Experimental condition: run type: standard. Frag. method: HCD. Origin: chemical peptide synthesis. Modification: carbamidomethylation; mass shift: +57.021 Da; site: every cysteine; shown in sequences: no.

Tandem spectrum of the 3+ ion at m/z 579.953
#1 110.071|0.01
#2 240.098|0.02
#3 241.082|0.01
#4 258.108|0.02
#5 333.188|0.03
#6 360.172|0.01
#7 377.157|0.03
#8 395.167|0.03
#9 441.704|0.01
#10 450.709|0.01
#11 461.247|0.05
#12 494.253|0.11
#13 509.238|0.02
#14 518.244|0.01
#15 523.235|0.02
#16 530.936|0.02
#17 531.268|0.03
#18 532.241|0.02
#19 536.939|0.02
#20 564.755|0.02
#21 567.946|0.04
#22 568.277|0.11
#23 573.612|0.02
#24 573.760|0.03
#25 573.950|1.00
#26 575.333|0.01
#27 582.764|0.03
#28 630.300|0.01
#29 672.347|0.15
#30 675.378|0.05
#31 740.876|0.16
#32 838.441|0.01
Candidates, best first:
#1 EQHWRYYTLQGTR (near certain)
Modified residues: none
Calculated monoisotopic mass: 1736.8383 Da
Cleavages seen: 8 of 12
Ions assigned: 333.188: y3, 461.247: y4, 675.378: y6, 838.441: y7, 672.347: y10^2, 740.876: y11^2, 494.253: y11^3, 536.939: y12^3, 258.108: b2, 395.167: b3, 450.709: b6^2, 532.241: b7^2, 582.764: b8^2, 240.098: b2-H2O, 241.082: b2-NH3, 377.157: b3-H2O, 360.172: b5-H2O^2, 441.704: b6-H2O^2, 523.235: b7-H2O^2, 573.760: b8-H2O^2, 630.300: b9-H2O^2, 573.950: precursor-H2O^3, 110.071: imm. H